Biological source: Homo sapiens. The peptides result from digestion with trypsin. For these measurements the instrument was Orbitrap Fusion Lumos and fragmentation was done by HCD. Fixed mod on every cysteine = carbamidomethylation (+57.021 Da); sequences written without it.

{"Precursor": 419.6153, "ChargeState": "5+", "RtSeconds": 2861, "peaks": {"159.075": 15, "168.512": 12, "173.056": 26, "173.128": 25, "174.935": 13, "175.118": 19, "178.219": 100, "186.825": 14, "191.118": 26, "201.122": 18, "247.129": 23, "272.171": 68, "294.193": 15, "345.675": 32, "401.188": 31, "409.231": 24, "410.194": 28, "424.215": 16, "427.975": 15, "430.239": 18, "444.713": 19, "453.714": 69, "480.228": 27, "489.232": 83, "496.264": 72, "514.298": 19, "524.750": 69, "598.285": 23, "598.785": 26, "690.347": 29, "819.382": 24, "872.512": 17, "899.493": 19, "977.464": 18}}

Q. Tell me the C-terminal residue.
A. Arginine (R)

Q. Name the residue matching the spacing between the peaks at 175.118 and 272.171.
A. A residue mass of 97.053, that of proline (P), matches the observed gap of 97.053.

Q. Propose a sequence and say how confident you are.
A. ATAK[GG]ATVAAFAASEGHSHPR - 99%

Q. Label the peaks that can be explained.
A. 489.23 is y9++ | 496.26 is y4 | 453.71 is y8++ | 524.75 is y10++ | 272.17 is y2 | 345.68 is y6++ | 401.19 is y7-H2O++ | 690.35 is y6 | 410.19 is y7++ | 480.23 is y9-H2O++ | 598.79 is y11++ iso1 | 173.13 is int. TV-CO | 819.38 is y7 | 409.23 is y3 | 598.29 is y11++ | 175.12 is y1 | 514.30 is int. K[GG]ATV | 899.49 is b9 | 444.71 is y8-H2O++ | 977.46 is y9 | 201.12 is int. TV | 159.08 is int. AS

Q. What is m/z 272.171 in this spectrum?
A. The identity of the m/z 272.171 peak is y2: the last 2 residues (PR), charge 1+.

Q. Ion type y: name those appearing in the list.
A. y1, y2, y3, y4, y6, y7, y8, y9, y10 and y11.

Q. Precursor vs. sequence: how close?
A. theoretical_mz=419.6153; error=-0.1 ppm.

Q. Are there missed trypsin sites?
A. It has none.